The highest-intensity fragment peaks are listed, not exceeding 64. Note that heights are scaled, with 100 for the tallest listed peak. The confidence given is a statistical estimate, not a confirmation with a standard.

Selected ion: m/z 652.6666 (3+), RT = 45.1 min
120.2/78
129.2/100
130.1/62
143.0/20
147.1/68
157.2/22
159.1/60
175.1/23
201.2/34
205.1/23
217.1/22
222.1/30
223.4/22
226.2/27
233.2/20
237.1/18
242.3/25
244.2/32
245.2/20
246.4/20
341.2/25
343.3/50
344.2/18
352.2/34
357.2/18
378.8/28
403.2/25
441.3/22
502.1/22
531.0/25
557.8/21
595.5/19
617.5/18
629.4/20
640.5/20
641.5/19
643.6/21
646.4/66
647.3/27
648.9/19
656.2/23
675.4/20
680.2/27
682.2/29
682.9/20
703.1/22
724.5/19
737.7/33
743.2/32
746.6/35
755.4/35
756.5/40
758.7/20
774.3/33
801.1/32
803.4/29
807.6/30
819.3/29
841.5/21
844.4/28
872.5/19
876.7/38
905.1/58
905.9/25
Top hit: FGFLQEFSKEERDPVK 99%
Modifications: none
Molecular formula: C90H134N22O27
Mass error: -0.5 ppm
Backbone bonds with an ion: 9 of 15
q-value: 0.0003
Protein: Contactin-2 (CNTN2, Q02246)
Residues: 129-144
Precursor neutral mass: 1954.978 Da
Order not fixed by the main ion series: Q5-K9, E11-D13
Peak identities:
imm F: 120.2
y1: 147.1
b2: 205.1
y2: 246.4
y3: 343.3
b3: 352.2
y6: 743.2
y12²⁺: 746.6
y13²⁺: 803.4
b13²⁺: 807.6
y7: 872.5
y14²⁺: 876.7
y15²⁺: 905.1

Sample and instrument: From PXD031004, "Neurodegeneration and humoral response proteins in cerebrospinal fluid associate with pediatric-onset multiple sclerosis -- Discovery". The sample was obtained from Homo sapiens. Sample details: material: cerebrospinal fluid; time: first demyelinating attack. Proteolysis was carried out with trypsin. For these measurements the instrument was Orbitrap Fusion. Fragment m/z values are accurate only to about 0.5.